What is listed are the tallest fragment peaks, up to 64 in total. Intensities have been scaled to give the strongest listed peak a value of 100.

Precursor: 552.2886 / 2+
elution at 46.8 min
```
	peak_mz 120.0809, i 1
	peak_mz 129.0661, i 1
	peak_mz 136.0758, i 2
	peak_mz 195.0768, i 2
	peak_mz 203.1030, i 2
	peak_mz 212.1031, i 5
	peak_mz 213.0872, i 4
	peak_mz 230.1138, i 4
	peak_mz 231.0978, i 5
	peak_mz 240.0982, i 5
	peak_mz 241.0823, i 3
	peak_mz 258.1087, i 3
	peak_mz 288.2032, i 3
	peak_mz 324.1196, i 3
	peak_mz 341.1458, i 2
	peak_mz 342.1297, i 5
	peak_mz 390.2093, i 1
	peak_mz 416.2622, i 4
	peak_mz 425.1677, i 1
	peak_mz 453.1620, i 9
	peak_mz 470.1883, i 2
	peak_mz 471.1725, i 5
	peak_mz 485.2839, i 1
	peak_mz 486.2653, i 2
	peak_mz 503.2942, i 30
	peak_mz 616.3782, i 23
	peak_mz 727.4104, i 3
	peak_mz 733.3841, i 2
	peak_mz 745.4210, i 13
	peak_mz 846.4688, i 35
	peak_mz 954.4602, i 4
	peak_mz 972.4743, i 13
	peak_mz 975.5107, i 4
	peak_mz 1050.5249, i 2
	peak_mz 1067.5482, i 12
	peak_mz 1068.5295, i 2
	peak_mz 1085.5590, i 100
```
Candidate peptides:
1. QETELSQRI: confident, 99%
Chemical formula: C45H78N14O18
Theoretical neutral mass: 1102.5619 Da
Matched intensity: 55%
Bond coverage: 8 of 8
From protein: Condensin-2 complex subunit H2 (NCAPH2, Q6IBW4)
Protein positions: 487-495
Taxon: Homo sapiens
Fragment ions: y2+ at 288.2032 | y3+ at 416.2622 | y4+ at 503.2942 | y5+ at 616.3782 | y6+ at 745.4210 | y7+ at 846.4688 | y8+ at 975.5107 | b2+ at 258.1087 | b8+ at 972.4743 | y4-H2O+ at 485.2839 | y4-NH3+ at 486.2653 | y6-H2O+ at 727.4104 | b2-H2O+ at 240.0982 | b2-NH3+ at 241.0823 | b3-H2O+ at 341.1458 | b3-NH3+ at 342.1297 | b4-H2O+ at 470.1883 | b4-NH3+ at 471.1725 | b8-H2O+ at 954.4602 | a2+ at 230.1138 | int. ET-CO at 203.1030 | int. ET-H2O at 213.0872 | int. ET at 231.0978

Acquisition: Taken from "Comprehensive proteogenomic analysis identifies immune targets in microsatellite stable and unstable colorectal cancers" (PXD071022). Organism of origin: Homo sapiens. The peptides were not produced by a protease digestion step. The spectra were recorded on Orbitrap Ascend.